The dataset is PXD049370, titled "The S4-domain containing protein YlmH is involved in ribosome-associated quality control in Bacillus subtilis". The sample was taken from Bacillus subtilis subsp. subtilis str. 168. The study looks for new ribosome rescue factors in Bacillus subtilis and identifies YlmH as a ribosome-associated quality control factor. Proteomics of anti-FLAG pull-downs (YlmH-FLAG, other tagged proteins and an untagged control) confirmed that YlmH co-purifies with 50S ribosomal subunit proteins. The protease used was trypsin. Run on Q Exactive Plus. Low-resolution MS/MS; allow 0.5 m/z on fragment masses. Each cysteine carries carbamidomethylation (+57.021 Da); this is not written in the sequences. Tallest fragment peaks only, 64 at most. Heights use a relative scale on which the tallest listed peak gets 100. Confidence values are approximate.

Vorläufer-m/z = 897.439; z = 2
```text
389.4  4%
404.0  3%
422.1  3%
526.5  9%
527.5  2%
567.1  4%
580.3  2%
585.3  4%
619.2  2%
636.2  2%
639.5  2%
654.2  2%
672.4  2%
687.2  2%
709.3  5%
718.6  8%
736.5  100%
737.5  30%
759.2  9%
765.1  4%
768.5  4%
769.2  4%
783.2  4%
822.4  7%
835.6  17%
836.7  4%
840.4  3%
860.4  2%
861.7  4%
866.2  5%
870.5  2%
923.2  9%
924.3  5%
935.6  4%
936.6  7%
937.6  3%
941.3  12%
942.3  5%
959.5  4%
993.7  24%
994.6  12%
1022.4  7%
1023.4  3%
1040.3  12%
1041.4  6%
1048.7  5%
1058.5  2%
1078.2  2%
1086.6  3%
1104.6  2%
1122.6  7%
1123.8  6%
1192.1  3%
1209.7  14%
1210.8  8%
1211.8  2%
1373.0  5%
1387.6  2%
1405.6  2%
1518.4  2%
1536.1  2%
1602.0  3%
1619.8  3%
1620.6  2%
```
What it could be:
- [Acetyl]-SEYYSEGTVPLHTLR (confidence 75%)
What each peak is: y3 = 389.4; y4 = 526.5; y5 = 639.5; y6 = 736.5; y7 = 835.6; y8 = 936.6; y9 = 993.7; y10 = 1122.6; y11 = 1209.7; y13++ = 768.5; b3 = 422.1; b4 = 585.3; b5 = 672.4; b8 = 959.5; b9 = 1058.5; b12 = 1405.6; b14 = 1619.8; y6-H2O = 718.6; y10-H2O = 1104.6; b7-H2O = 840.4; b8-H2O = 941.3; b12-H2O = 1387.6; b14-H2O = 1602.0; y4 iso1 = 527.5; y6 iso1 = 737.5; y7 iso1 = 836.7; y8 iso1 = 937.6; b8-H2O iso1 = 942.3; y9 iso1 = 994.6; y10 iso1 = 1123.8; y11 iso1 = 1210.8; b14 iso1 = 1620.6